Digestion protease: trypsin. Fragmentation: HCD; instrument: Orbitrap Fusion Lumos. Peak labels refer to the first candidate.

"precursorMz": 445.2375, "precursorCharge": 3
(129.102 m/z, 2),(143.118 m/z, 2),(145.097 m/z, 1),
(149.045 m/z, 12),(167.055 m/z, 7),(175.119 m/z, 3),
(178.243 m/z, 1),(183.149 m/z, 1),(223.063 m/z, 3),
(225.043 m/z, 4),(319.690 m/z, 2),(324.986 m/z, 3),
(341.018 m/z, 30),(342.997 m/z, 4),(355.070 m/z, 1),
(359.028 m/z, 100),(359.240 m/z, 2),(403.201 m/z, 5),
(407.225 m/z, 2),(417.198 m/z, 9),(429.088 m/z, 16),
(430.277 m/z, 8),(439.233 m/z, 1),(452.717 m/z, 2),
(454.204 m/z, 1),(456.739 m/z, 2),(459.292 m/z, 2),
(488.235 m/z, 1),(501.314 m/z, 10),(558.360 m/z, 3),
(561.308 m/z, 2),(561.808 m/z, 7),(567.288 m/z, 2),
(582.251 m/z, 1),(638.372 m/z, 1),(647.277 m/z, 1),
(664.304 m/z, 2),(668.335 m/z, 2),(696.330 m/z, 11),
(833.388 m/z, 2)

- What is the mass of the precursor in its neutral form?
  Taking the proton mass 1.00728 off the m/z and then multiplying by 3 gives 1332.691 Da.

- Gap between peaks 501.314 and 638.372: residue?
  Here the gap is 137.058, a match for histidine (H) with its residue mass of 137.059.

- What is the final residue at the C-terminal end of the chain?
  Arginine, symbol R.

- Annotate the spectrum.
  696.33 -> b6 | 501.31 -> y5 | 417.20 -> b7^2+ | 430.28 -> y4 | 175.12 -> y1 | 359.24 -> y3 | 319.69 -> y6^2+ | 452.72 -> b8^2+ | 668.34 -> a6 | 567.29 -> b5 | 833.39 -> b7 | 454.20 -> b4 | 488.24 -> b9^2+ | 439.23 -> precursor-18^3+ | 638.37 -> y6

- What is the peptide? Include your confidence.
  (-17.03)-QGERLEHAAALR
Confidence in the match: 0.99
Other possibilities: none found

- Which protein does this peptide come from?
  GRIP1-associated protein 1 (GRIPAP1, Q4V328), residues 300 to 311.

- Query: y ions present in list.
  y1, y3, y4, y5 and y6.

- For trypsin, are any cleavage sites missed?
  1, after R4.

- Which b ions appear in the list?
  b4, b5, b6, b7, b8 and b9.